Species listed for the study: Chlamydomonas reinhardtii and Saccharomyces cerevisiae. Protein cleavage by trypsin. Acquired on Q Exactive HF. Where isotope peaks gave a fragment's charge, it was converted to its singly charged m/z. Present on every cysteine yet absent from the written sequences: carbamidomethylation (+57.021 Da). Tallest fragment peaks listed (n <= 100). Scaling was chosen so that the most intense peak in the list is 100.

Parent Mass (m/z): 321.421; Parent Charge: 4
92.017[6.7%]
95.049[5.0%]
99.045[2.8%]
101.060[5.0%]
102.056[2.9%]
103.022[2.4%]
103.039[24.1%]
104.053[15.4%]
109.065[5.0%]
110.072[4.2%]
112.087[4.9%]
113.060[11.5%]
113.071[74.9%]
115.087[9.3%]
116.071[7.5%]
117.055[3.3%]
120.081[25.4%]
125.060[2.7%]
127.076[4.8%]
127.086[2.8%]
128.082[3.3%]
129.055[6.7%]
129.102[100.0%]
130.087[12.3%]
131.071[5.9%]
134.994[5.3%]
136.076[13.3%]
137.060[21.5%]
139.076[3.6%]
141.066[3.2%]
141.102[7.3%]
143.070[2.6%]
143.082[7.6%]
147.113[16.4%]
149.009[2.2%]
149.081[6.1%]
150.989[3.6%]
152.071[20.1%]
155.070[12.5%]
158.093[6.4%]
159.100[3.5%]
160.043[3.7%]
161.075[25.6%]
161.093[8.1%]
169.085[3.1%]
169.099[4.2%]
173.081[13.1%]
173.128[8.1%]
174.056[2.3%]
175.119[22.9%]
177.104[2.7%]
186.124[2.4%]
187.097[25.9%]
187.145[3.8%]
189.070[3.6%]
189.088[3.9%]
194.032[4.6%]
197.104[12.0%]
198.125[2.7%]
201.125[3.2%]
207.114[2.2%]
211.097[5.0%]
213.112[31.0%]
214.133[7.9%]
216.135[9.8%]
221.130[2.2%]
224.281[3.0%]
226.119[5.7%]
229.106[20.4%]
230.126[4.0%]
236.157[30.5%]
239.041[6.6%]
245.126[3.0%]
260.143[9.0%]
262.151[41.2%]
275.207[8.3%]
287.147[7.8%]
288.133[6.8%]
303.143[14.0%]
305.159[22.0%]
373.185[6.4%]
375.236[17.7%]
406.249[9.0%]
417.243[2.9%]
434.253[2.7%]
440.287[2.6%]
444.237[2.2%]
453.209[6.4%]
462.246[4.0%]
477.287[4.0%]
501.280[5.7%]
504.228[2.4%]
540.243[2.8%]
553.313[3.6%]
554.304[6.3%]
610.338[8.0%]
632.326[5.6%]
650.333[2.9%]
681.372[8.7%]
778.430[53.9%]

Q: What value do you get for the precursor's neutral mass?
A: The calculation (m/z − 1.00728) × 4 returns 1281.655 Da.

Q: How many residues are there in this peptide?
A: The peptide is 12 residues long.

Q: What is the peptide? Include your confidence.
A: GMTSKPAGFMKK - 0.99

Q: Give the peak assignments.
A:
y1 147.113
y2 275.207
y3 406.249
y4 553.313
y5 610.338
y6 681.372
y7 778.430
y7 3+ 260.143
b2 189.070
y1-H2O 129.102
y1-NH3 130.087
a2 161.075
immonium M 104.053
immonium F 120.081